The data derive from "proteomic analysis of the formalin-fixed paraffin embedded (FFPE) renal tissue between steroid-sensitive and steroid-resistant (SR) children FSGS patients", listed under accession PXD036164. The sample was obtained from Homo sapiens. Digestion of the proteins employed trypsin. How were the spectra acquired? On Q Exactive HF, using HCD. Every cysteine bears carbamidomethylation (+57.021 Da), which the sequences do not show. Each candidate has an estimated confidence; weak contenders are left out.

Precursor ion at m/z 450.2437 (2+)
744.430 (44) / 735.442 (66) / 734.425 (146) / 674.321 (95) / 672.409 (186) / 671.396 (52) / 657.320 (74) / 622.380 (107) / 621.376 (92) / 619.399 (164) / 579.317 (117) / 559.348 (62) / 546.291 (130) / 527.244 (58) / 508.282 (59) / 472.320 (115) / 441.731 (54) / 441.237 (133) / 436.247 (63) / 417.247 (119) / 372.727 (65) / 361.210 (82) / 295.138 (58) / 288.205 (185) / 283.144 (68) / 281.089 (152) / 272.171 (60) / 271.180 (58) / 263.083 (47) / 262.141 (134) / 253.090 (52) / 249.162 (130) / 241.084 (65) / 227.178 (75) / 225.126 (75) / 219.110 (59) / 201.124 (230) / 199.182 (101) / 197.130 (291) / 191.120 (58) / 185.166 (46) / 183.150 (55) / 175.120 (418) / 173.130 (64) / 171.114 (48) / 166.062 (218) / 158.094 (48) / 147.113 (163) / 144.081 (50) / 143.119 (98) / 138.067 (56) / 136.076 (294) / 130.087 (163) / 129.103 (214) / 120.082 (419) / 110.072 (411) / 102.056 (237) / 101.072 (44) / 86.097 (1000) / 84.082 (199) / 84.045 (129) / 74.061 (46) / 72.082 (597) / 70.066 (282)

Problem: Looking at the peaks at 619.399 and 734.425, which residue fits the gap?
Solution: The step is 115.026; aspartate (D) has residue mass 115.027 and matches it.

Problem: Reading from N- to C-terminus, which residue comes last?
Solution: Arginine, written R.

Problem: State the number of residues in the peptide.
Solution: The peptide is 7 residues long.

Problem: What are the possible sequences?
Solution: (+27.99)-HDFAIIR (0.90)

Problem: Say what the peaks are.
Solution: [(86.10, "imm(L/I)"), (110.07, "imm(H)"), (120.08, "imm(F)"), (138.07, "a1"), (158.09, "y1-NH3"), (166.06, "b1"), (175.12, "y1"), (263.08, "b2-H2O"), (271.18, "y2-NH3"), (281.09, "b2"), (288.21, "y2"), (441.24, "precursor-H2O^2"), (441.73, "precursor-NH3^2"), (619.40, "y5"), (734.43, "y6")]

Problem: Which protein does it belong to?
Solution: 2-oxoadipate dehydrogenase complex component E1 (DHTKD1, Q96HY7), residues 828 to 834.

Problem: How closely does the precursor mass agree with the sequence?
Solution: The calculated m/z is 450.2403, so the error is +7.5 ppm.

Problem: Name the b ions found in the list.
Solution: b1 and b2.

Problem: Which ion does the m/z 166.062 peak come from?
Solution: The identity of the m/z 166.062 peak is b1: the first residue (H), charge 1+.